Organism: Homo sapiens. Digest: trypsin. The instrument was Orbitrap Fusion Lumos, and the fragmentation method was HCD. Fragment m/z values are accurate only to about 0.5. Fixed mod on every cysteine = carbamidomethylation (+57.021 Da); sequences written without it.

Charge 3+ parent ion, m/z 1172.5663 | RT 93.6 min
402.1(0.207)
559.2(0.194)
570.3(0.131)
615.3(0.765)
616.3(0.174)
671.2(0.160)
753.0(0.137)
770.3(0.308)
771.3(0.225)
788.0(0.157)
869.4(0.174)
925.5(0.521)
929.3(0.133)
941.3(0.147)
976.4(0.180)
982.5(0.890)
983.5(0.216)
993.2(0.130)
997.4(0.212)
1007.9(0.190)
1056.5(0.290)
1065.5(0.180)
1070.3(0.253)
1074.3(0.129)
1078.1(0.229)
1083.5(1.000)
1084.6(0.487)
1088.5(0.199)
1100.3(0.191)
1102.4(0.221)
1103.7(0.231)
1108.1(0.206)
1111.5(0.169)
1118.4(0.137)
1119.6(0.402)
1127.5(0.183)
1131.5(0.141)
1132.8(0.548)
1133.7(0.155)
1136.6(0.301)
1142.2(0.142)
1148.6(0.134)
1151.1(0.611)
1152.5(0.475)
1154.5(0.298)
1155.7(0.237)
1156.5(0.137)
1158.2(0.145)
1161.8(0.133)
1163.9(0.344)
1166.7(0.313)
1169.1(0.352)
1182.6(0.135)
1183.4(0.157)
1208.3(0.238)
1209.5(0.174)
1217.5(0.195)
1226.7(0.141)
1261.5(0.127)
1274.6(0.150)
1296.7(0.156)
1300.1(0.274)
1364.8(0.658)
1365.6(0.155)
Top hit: not identified